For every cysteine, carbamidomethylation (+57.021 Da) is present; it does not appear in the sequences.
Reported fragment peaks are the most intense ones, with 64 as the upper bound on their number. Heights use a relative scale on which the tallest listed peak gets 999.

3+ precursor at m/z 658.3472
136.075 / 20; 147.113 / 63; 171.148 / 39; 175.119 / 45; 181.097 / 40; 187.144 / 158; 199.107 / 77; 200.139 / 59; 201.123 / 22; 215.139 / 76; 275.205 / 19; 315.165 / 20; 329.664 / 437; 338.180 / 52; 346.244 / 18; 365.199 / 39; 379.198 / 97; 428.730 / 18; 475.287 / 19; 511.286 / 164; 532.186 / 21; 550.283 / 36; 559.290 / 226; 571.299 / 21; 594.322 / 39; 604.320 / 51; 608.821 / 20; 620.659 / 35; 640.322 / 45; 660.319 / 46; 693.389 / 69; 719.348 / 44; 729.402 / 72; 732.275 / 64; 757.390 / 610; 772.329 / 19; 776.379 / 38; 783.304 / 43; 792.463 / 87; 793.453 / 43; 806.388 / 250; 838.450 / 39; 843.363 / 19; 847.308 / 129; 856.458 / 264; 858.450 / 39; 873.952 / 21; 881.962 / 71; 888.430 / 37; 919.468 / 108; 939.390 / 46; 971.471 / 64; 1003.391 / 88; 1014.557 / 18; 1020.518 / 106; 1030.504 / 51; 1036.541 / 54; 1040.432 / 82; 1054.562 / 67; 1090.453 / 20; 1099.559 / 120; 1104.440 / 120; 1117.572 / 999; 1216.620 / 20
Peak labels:
| m/z | ion |
|---|---|
| 147.11 | y1 |
| 275.21 | y2 |
| 346.24 | y3 |
| 475.29 | y4 |
| 719.35 | y6 |
| 806.39 | y7 |
| 919.47 | y8 |
| 1020.52 | y9 |
| 1117.57 | y10 |
| 559.29 | y10++ |
| 608.82 | y11++ |
| 315.17 | b3 |
| 511.29 | b5 |
| 329.66 | b6++ |
| 757.39 | b7 |
| 379.20 | b7++ |
| 856.46 | b8 |
| 428.73 | b8++ |
| 1054.56 | b10 |
| 1099.56 | y10-H2O |
| 550.28 | y10-H2O++ |
| 594.32 | b6-CH4SO |
| 693.39 | b7-CH4SO |
| 792.46 | b8-CH4SO |
| 838.45 | b8-H2O |
| 1036.54 | b10-H2O |
| 181.10 | int(PT-H2O) |
| 187.14 | int(TI-CO) |
| 199.11 | int(PT) |
| 200.14 | int(AK) |
| 201.12 | int(IS) |
| 215.14 | int(TI) |
Best hit: KGEPVM(ox)VVPTISDEEAKK
Confidence in the match: confident, 99%
Theoretical neutral mass: 1972.0187 Da
Precursor mass error: +0.5 ppm
Cleavages seen: 13 of 17
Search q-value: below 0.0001
Residues whose order the peaks leave open: K1-E3, P4-V5, D13-E14

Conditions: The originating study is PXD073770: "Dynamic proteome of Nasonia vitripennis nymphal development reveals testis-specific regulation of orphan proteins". Taxon: Nasonia vitripennis. Proteins were cut into peptides with trypsin. Instrument | Q Exactive HF.